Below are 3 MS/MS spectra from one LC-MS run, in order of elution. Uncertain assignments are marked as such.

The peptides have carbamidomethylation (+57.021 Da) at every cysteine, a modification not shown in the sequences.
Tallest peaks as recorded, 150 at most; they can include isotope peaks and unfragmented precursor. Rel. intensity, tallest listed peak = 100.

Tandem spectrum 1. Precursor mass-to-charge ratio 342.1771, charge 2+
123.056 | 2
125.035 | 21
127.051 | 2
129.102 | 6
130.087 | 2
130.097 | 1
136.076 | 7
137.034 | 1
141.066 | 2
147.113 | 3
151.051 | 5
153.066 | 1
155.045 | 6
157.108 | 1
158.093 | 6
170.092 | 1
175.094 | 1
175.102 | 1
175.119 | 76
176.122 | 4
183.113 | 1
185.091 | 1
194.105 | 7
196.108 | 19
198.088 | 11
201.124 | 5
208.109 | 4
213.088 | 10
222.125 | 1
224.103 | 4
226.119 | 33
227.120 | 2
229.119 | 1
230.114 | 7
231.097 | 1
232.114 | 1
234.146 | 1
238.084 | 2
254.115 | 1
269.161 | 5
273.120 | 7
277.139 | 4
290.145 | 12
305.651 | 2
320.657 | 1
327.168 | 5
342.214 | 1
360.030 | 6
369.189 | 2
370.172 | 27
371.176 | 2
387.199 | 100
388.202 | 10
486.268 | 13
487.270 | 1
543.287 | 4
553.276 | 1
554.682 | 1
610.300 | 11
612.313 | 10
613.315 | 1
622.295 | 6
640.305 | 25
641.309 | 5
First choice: AS[-18.0106]GVPDR, probability 0.90
Fragment assignments: 123.06 -> b2-H2O; 127.05 -> internal S[-18.0106]G; 141.07 -> b2; 157.11 -> y1-H2O; 158.09 -> y1-NH3; 170.09 -> a3; 175.12 -> y1; 176.12 -> y1 13C; 185.09 -> internal PD-CO; 198.09 -> b3; 208.11 -> internal S[-18.0106]GV-H2O; 213.09 -> internal PD; 226.12 -> internal S[-18.0106]GV; 273.12 -> y2-NH3; 290.15 -> y2; 369.19 -> y3-H2O; 370.17 -> y3-NH3; 371.18 -> y3-NH3 13C; 387.20 -> y3; 388.20 -> y3 13C; 486.27 -> y4; 487.27 -> y4 13C; 543.29 -> y5; 612.31 -> y6; 613.32 -> y6 13C

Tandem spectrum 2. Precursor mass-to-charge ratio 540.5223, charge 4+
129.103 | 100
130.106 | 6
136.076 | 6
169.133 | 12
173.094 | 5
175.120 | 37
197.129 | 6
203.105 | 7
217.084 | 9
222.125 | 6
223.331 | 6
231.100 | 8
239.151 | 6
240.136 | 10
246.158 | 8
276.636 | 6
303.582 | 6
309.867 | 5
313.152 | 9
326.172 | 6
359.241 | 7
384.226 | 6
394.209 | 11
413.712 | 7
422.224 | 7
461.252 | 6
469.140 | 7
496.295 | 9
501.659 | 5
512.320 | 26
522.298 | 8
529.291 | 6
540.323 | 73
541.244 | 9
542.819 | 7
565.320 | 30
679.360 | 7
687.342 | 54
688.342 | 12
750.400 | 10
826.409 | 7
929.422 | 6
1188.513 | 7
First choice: no reliable match

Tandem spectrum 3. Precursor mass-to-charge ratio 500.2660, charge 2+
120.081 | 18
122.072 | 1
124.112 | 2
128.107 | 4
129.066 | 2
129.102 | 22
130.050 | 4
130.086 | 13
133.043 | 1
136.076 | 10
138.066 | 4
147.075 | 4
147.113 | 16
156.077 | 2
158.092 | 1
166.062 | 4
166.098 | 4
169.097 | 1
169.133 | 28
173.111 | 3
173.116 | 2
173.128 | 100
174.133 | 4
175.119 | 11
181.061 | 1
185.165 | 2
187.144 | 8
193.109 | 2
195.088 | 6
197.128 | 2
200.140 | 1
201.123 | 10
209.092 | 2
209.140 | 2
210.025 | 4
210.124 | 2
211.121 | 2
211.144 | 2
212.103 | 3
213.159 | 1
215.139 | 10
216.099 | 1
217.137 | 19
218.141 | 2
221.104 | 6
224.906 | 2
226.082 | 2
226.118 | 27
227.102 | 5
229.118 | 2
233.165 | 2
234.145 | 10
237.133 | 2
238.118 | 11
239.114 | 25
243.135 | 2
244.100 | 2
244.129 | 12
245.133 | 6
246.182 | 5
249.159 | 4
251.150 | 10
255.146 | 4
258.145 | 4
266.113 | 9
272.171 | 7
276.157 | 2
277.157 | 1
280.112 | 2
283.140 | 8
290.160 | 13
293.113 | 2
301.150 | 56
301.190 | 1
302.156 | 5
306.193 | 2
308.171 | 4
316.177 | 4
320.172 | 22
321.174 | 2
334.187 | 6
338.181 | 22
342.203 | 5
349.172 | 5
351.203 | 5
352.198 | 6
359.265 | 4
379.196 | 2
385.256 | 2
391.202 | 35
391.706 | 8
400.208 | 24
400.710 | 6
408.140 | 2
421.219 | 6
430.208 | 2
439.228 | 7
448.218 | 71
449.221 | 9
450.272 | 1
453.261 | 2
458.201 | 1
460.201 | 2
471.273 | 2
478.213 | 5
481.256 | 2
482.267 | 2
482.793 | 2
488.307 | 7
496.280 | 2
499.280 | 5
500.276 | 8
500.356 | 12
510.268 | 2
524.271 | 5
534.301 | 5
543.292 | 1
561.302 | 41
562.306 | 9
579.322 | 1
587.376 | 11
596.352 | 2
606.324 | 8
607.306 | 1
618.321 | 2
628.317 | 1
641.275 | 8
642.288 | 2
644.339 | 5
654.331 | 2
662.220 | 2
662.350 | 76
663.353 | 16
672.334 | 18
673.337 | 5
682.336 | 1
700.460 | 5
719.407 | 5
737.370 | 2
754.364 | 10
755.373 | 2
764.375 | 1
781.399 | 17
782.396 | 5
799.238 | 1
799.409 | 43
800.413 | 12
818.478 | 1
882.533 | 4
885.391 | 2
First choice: SLHTLFGD[-18.0106]K, probability 0.90
Fragment assignments: 120.08 -> immonium F; 129.10 -> y1-H2O; 130.09 -> y1-NH3; 147.11 -> y1; 173.13 -> a2; 174.13 -> a2 13C; 187.14 -> internal TL-CO; 197.13 -> internal TL-H2O; 201.12 -> b2; 211.12 -> internal HT-CO; 215.14 -> internal TL; 216.10 -> y4-NH3++; 221.10 -> internal HT-H2O; 226.12 -> y2-H2O; 227.10 -> y2-NH3; 239.11 -> internal HT; 244.13 -> y2; 251.15 -> internal LH; 283.14 -> y3-H2O; 301.15 -> y3; 302.16 -> y3 13C; 320.17 -> b3-H2O; 321.17 -> b3-H2O 13C; 334.19 -> internal LHT-H2O; 338.18 -> b3; 352.20 -> internal LHT; 391.20 -> y7-H2O++; 391.71 -> y7-H2O++ 13C; 400.21 -> y7++; 400.71 -> y7++ 13C; 421.22 -> b4-H2O; 430.21 -> y4-H2O; 439.23 -> b4; 448.22 -> y4; 449.22 -> y4 13C; 534.30 -> b5-H2O; 543.29 -> y5-H2O; 561.30 -> y5; 562.31 -> y5 13C; 644.34 -> y6-H2O; 662.35 -> y6; 663.35 -> y6 13C; 781.40 -> y7-H2O; 782.40 -> y7-H2O 13C; 799.41 -> y7; 800.41 -> y7 13C

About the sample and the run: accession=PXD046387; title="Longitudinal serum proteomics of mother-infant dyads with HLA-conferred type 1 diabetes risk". organism=Homo sapiens. The sample: material: serum; clinical group: HLA-conferred type 1 diabetes risk. The protein sample was treated with trypsin for digestion. Precursors were fragmented using HCD; instrument: Q Exactive HF.